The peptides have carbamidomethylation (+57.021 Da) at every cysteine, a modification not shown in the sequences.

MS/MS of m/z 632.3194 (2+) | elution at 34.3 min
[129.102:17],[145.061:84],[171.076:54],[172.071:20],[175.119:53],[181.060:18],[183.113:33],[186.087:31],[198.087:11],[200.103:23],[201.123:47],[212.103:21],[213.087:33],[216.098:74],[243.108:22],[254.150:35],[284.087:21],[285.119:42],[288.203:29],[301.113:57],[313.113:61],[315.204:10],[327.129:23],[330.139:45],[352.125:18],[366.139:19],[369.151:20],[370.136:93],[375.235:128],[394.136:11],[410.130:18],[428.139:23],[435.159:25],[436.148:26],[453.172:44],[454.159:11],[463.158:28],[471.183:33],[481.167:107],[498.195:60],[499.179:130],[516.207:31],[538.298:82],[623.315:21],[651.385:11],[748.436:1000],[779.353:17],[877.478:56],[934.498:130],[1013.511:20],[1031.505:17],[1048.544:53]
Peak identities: y1 (175.12), y2 (288.20), y3 (375.24), y4 (538.30), y5 (651.39), y6 (748.44), y7 (877.48), y8 (934.50), y9 (1048.54), b2 (145.06), b3 (216.10), b4 (330.14), b6 (516.21), b3-H2O (198.09), b4-NH3 (313.11), b5-H2O (369.15), b5-NH3 (370.14), b6-H2O (498.20), b6-NH3 (499.18), p-H2O++ (623.32), NG internal (172.07), SI-H2O internal (183.11), AN internal (186.09), SI internal (201.12), GAN internal (243.11), NGE internal (301.11)
Proposed peptide: SGANGEPLYSIR
Match probability: 0.99
PTMs: none | Precursor mass error: -1.0 ppm | Explained intensity: 77% | Backbone bonds with an ion: 10 of 11 | Species: Homo sapiens | Order not fixed by the main ion series: S1-G2

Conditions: Biological source: Homo sapiens. Fragmentation was done with HCD.